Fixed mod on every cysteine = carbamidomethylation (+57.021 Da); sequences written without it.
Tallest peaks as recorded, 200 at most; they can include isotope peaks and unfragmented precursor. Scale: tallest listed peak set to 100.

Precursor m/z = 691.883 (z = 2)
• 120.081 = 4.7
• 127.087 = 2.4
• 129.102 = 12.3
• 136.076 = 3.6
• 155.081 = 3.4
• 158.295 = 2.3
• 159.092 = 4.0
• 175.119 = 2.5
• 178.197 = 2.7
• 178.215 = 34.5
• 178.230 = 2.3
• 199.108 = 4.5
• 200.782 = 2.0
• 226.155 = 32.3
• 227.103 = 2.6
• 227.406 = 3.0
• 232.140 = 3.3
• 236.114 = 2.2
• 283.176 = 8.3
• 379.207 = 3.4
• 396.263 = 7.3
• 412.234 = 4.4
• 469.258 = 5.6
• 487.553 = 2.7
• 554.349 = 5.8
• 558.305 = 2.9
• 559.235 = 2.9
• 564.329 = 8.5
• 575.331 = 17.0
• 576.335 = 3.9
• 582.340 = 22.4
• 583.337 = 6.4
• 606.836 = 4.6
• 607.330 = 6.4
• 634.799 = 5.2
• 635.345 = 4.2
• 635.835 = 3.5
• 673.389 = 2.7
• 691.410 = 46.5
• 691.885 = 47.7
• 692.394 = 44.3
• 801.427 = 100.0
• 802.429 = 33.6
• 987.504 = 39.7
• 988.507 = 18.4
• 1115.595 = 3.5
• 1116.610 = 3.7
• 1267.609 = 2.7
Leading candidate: LGPKWPEPVFGR (0.99)
Modifications: none; Calculated monoisotopic mass: 1381.7507 Da; Intensity explained: 68%; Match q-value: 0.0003; Precursor neutral mass: 1381.751 Da; Order not fixed by the main ion series: P6-E7, P8-V9
Fragment ions: Imm-F (120.081); GP-28 internal (127.087); GP internal (155.081); Imm-W (159.092); y(1) (175.119); PE-28 internal (199.108); PK internal (226.155); PE internal (227.103); y(2) (232.140); GPK internal (283.176); y(3) (379.207); b(4) (396.263); PKW internal (412.234); GPKW internal (469.258); a(5) (554.349); y(9)(2+) (558.305); b(5)-18 (564.329); y(5) (575.331); y(5) iso1 (576.335); b(5) (582.340); y(10)(2+) (606.836); y(11)(2+) (635.345); parent(2+) (691.885); y(7) (801.427); y(7) iso1 (802.429); y(8) (987.504); y(8) iso1 (988.507); y(9) (1115.595)

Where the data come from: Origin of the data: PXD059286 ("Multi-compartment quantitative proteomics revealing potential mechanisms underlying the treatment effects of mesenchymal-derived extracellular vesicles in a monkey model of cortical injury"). Species of origin: Macaca mulatta. Recorded for this sample: material: depleted plasma; health: cortical injury of primary motor cortex; time: 14 days after injury (before second infusion). Cleavage enzyme: trypsin. Mass spectrometer Orbitrap Fusion Lumos, fragmentation HCD.